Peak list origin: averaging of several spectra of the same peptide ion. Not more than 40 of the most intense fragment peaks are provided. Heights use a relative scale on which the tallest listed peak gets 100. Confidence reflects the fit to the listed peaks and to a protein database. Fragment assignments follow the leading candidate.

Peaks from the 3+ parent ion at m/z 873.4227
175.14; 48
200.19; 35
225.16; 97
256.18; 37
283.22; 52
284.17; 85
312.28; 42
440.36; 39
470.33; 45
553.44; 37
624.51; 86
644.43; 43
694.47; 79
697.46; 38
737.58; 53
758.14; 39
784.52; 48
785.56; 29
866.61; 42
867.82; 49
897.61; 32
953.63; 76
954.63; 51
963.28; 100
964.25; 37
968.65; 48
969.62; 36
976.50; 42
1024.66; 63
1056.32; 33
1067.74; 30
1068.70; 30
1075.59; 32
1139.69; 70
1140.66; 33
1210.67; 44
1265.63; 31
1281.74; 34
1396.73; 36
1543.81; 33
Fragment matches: 175.14 is y1; 312.28 is y2; 440.36 is y3; 553.44 is y4; 624.51 is y5; 737.58 is y6; 866.61 is y7; 953.63 is y8; 1024.66 is y9; 1139.69 is y10; 1210.67 is y11; 1281.74 is y12; 1396.73 is y13; 1543.81 is y14; 963.28 is y18++; 1056.32 is y19++; 225.16 is b2; 694.47 is b5; 976.50 is b8; 1075.59 is b9; 867.82 is parent-H2O+++; 954.63 is y8 13C; 1140.66 is y10 13C
Possible sequences:
* SHPWWPGQVFDAADASEIALQHR [very high]
PTMs: none; Formula: C119H168N34O34; Monoisotopic mass: 2617.2462 Da

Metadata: The sample is from Zea mays. The spectra were recorded with HCD fragmentation. Fragments were measured at unit resolution, so match them within 0.5 m/z.